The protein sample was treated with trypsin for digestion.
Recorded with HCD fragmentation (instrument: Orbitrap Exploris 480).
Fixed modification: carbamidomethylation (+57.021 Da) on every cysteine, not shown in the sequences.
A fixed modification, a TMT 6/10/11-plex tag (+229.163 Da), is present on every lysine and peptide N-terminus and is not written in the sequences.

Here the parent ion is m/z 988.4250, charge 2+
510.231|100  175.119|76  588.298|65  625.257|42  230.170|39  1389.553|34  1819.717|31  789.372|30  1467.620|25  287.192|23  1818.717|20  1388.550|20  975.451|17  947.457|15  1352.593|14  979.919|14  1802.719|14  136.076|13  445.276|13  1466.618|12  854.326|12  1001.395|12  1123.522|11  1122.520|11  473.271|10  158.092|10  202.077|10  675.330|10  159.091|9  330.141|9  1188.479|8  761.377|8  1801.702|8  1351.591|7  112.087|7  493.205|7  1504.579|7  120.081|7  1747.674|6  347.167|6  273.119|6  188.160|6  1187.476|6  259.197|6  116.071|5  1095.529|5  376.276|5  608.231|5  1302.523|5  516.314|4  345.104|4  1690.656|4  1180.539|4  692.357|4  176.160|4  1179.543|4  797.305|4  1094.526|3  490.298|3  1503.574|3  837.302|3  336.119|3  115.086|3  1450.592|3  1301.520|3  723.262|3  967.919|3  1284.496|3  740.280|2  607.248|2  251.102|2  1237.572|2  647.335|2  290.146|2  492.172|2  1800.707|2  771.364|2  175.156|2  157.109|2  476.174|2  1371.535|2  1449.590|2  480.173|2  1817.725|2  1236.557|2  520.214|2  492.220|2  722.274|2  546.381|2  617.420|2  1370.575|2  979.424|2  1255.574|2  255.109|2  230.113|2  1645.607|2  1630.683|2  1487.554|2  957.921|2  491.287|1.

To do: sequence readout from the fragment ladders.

The uncharged mass of the precursor at m/z 988.4250 (2+) is 1974.835 Da.

Series: y; read from: C-terminus; start: water plus a proton (19.018):
y1 175.119: +156.101 = R
y2 290.146: +115.027 = D
y3 347.167: +57.021 = G
y4 510.231: +163.064 = Y
y5 625.257: +115.026 = D
y6 740.280: +115.023 = tentatively D
y7 797.305: +57.025 = G
y8 854.326: +57.021 = G
y9 1001.395: +147.069 = F
y10 1187.476: +186.081 = W
y11 1301.520: +114.044 = N
y12 1388.550: +87.030 = S
y13 1503.574: +115.024 = D
What is left from the last y ion to MH+: 472.27 = a gap (could be G + W, after taking off the terminal +229.16, in either order)

From the N-terminus, the b series, with one proton (1.007) as its origin:
b1 287.192: +286.185 = G with the terminal +229.16
b2 473.271: +186.079 = W
b3 588.298: +115.027 = D
b4 675.330: +87.032 = S
b5 789.372: +114.042 = N
b6 975.451: +186.079 = W
b7 1122.520: +147.069 = F
b8 1179.543: +57.023 = G
b9 1236.557: +57.014 = G
b10 1351.591: +115.034 = tentatively D
b11 1466.618: +115.027 = D

These singly charged ions give only part of the sequence: GWDSNWFGG<gap 115.034>DYGDR.

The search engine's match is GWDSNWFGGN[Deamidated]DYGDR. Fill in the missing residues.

N[Deamidated] accounts for the 115.034 gap (calc. 115.027).
Calculated mass 1974.834 Da; observed 1974.835 Da.

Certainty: 0.99
What each peak is:
ion	m/z
y4	510.231
y1	175.119
b3	588.298
y5	625.257
intact tag	230.170
b5	789.372
b1	287.192
y12	1388.550
b6	975.451
a6	947.457
precursor-NH3++	979.919
imm(Y)	136.076
a2	445.276
b11	1466.618
y8	854.326
y9	1001.395
b7 isotope	1123.522
b7	1122.520
b2	473.271
y1-NH3	158.092
b4	675.330
imm(W)	159.091
y3-NH3	330.141
y10 isotope	1188.479
a5	761.377
b10	1351.591
imm(R-NH3)	112.087
y4-NH3	493.205
imm(F)	120.081
y3	347.167
y2-NH3	273.119
y10	1187.476
a1	259.197
y5-NH3	608.231
GGN[Deamidated]D internal	345.104
b8 isotope	1180.539
b8	1179.543
y7	797.305
a7	1094.526
y13	1503.574
y8-NH3	837.302
DYG internal	336.119
b11-NH3 isotope	1450.592
y11	1301.520
y6-NH3	723.262
y11-NH3	1284.496
y6	740.280
y5-H2O	607.248
a4	647.335
y2	290.146
b5-H2O	771.364
y1-H2O	157.109
y12-NH3	1371.535
b11-NH3	1449.590
b9	1236.557
y4-H2O	492.220
y6-H2O	722.274
precursor-H2O++	979.424